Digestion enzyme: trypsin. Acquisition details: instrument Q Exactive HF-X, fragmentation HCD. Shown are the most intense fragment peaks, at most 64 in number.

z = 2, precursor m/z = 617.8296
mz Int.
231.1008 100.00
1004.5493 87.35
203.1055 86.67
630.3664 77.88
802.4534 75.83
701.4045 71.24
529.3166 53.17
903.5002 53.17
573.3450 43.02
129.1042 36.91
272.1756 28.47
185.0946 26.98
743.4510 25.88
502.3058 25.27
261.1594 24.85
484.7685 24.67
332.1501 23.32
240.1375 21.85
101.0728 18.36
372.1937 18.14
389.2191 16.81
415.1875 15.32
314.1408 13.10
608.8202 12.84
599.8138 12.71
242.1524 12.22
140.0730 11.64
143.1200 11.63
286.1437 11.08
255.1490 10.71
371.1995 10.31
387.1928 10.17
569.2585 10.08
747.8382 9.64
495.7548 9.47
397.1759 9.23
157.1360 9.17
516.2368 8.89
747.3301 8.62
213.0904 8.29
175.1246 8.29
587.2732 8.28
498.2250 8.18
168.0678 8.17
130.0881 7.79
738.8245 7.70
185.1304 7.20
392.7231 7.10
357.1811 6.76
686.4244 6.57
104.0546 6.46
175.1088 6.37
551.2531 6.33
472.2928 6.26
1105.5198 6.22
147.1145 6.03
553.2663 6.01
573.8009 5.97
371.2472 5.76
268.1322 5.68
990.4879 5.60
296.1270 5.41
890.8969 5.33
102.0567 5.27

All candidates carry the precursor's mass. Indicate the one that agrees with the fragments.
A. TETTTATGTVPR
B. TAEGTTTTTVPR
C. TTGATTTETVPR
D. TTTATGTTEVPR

A: TETTTATGTVPR.

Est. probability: 90%
Assignments:
Imm-E: 102.0567
a2: 203.1055
b2-H2O: 213.0904
b2: 231.1008
y2-NH3: 255.1490
y2: 272.1756
b3-H2O: 314.1408
b3: 332.1501
y3: 371.2472
y8-H2O++: 392.7231
b4-H2O: 415.1875
y4: 472.2928
b5-H2O: 516.2368
y5: 529.3166
b6-H2O: 587.2732
p-H2O++: 608.8202
y6: 630.3664
y7: 701.4045
y8: 802.4534
y9: 903.5002
y10: 1004.5493